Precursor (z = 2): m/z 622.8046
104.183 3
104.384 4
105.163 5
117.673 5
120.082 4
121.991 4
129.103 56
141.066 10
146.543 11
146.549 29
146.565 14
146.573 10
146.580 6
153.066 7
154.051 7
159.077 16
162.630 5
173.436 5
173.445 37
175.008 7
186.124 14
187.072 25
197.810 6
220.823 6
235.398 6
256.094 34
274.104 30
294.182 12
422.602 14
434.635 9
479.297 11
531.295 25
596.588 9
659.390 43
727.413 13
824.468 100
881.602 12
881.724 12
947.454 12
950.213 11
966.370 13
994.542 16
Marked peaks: 120.082: Imm-F | 159.077: a2 | 187.072: b2 | 256.094: b3-H2O | 274.104: b3 | 294.182: y2 | 479.297: y4 | 531.295: int. PTFGK | 659.390: int. PTFGKK | 727.413: y6 | 824.468: y7 | 994.542: y9-CH4SO
Interpretation: GESM(+15.99)PTFGKKF
Certainty: 99%
Other possibilities: none close
Elemental formula: C56H85N13O17S; Mass error: +3.2 ppm; Bond coverage: 6 of 10; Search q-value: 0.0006

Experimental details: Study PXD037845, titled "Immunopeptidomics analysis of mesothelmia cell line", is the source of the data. Biological source: Homo sapiens. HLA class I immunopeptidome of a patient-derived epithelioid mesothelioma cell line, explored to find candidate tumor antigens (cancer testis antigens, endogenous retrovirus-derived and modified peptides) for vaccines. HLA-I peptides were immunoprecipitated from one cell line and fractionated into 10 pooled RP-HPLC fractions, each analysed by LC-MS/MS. The peptides under study were measured in the absence of a protease digestion step. Instrument of acquisition: Orbitrap Fusion.